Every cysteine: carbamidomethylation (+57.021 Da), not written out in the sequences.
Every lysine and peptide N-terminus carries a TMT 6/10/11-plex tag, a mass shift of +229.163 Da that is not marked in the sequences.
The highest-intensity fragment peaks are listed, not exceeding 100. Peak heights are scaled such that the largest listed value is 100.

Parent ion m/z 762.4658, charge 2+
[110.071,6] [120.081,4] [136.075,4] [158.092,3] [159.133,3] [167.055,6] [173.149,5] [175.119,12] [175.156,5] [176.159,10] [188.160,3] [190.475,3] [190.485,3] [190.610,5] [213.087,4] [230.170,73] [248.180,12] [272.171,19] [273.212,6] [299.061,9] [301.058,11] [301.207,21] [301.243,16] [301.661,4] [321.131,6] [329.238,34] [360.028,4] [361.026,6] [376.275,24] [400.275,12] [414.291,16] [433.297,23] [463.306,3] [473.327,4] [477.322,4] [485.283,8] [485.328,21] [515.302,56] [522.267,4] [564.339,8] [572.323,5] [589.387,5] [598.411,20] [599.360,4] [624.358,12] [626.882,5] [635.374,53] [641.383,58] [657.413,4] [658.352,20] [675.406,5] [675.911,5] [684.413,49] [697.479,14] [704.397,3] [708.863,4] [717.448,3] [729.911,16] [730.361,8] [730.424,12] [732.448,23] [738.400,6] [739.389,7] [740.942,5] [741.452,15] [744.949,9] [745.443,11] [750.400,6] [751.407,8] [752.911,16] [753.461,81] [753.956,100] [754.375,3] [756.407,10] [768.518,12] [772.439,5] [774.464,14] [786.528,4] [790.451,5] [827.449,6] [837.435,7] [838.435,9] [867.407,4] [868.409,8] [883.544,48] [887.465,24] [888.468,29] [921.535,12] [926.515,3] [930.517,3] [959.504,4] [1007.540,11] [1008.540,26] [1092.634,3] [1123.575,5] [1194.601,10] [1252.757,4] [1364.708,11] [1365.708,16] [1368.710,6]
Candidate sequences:
1) ALALVAN(+0.98)NVRPR - secure
Precursor mass error: +1.6 ppm
Cleavages seen: 9 of 11
Observed mass: 1522.917 Da
Residues whose order the peaks leave open: N8-R10
Peak annotations: y_1-NH3 at 158.092, y_1 at 175.119, cleaved tag at 230.170, y_2 at 272.171, a_1 at 273.212, b_1 at 301.207, b_2 at 414.291, b_3 at 485.328, b_4 at 598.411, y_5-NH3 at 624.358, b_10++ at 626.882, y_5 at 641.383, b_11++ at 675.406, b_11++ isotope at 675.911, b_5 at 697.479, y_6-NH3 at 739.389, precursor-H2O++ at 753.461, precursor-NH3++ at 753.956, y_6 at 756.407, b_6 at 768.518, y_7 at 827.449, b_7 at 883.544, y_8 at 926.515, b_10 at 1252.757

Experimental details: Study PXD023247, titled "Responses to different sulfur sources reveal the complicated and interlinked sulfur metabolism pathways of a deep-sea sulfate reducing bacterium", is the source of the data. The sample comes from Oceanidesulfovibrio marinus. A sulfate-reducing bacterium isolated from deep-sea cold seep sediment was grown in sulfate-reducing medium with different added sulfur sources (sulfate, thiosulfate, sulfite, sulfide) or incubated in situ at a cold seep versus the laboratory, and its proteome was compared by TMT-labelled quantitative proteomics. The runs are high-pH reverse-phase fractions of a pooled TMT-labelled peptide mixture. The sample: run type: fraction series; strain: CS1; material: cells. The digesting enzyme was trypsin. How were the spectra acquired? On Q Exactive Plus, using HCD.